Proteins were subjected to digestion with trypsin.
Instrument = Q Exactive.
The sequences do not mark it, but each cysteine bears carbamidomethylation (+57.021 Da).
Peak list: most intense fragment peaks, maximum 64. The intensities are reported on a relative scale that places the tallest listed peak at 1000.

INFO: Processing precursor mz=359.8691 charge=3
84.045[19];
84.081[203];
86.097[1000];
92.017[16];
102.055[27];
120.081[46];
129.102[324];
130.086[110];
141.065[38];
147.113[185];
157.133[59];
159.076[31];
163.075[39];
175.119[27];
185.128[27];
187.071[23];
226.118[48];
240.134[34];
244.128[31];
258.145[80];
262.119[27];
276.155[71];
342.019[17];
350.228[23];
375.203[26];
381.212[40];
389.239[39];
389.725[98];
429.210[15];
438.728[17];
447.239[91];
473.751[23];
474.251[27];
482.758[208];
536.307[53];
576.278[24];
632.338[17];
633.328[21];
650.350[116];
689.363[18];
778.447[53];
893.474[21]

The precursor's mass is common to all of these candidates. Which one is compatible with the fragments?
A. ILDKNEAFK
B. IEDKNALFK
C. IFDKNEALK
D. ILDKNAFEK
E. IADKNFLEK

Result: E, IADKNFLEK. b and y ion matches: 2 for A, 2 for B, 2 for C, 3 for D and 12 for E.

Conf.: very high, 99%
Annotated peaks: 86.097 imm L/I; 129.102 y1-H2O; 482.758 y8 2+; 84.081 imm K-NH3; 147.113 y1; 650.350 y5; 130.086 y1-NH3; 389.725 y6 2+; 447.239 y7 2+; 258.145 y2-H2O; 276.155 y2; 157.133 a2; 536.307 y4; 778.447 y6; 120.081 imm F; 381.212 y6-NH3 2+; 389.239 y3; 159.076 AD-CO internal; 244.128 DK internal; 185.128 b2; 262.119 NF internal; 102.055 imm E; 474.251 y8-H2O 2+ M+1; 375.203 NFL internal; 187.071 AD internal; 473.751 y8-H2O 2+; 633.328 y5-NH3; 893.474 y7; 84.045 imm E-H2O; 689.363 b6; 632.338 y5-H2O; 438.728 y7-NH3 2+; 429.210 ADKN internal